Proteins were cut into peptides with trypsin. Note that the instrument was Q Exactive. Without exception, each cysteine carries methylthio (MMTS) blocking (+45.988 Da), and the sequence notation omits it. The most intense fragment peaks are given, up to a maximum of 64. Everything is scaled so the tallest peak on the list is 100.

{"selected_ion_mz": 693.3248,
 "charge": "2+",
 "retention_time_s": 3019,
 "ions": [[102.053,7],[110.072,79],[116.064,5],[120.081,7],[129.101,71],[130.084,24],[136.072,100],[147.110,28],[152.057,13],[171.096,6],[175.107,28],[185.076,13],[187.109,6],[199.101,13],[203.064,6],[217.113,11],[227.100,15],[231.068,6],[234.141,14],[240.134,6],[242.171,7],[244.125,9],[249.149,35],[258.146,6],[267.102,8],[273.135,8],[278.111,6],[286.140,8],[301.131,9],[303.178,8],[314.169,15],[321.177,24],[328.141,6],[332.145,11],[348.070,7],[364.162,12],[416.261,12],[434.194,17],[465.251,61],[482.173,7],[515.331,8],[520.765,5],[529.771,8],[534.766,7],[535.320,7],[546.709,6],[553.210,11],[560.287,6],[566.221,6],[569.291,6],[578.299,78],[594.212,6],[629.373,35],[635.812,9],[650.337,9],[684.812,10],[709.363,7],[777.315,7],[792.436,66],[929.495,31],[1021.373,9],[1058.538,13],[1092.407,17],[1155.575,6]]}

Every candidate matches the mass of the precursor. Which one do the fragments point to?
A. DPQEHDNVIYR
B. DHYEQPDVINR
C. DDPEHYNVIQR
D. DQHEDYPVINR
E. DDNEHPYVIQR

Choice C, DDPEHYNVIQR.

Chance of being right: 0.99
Labelled peaks:
303.178: y2+
416.261: y3+
515.331: y4+
629.373: y5+
792.436: y6+
929.495: y7+
465.251: y7++
1058.538: y8+
529.771: y8++
578.299: y9++
635.812: y10++
594.212: b5+
520.765: y8-H2O++
569.291: y9-H2O++
203.064: a2+
566.221: a5+
684.812: precursor-NH3++
227.100: internal-PE
273.135: internal-HY-CO
278.111: internal-YN
301.131: internal-HY
364.162: internal-PEH
110.072: imm(H)